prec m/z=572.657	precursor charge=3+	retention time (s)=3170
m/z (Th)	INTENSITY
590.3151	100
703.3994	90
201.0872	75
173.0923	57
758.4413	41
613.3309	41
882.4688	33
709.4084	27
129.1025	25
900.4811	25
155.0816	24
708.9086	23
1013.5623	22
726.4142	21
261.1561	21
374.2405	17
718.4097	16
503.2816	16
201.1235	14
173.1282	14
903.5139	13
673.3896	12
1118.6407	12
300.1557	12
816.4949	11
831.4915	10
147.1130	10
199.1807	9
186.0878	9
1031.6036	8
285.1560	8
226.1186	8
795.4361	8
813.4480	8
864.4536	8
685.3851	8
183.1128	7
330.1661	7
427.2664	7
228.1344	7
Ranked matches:
- AQ[Deamidated]VANLSSLLSELNKK | 99%
Formula: C74H130N20O26
Theoretical neutral mass: 1714.9465 Da
Explained intensity: 39%
Backbone bonds with an ion: 8 of 15
Protein's organism: Homo sapiens
Peak labels: 201.0872: b2, 173.0923: a2, 758.4413: y14++, 709.4084: y13++ iso1, 129.1025: y1-H2O, 708.9086: y13++, 718.4097: y6, 673.3896: y12++, 1118.6407: y10, 300.1557: b3, 831.4915: y7, 147.1130: y1, 1031.6036: y9, 285.1560: internal-VAN, 330.1661: internal-LSE

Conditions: Origin (species): Homo sapiens. Digest: trypsin. Fragmentation | HCD.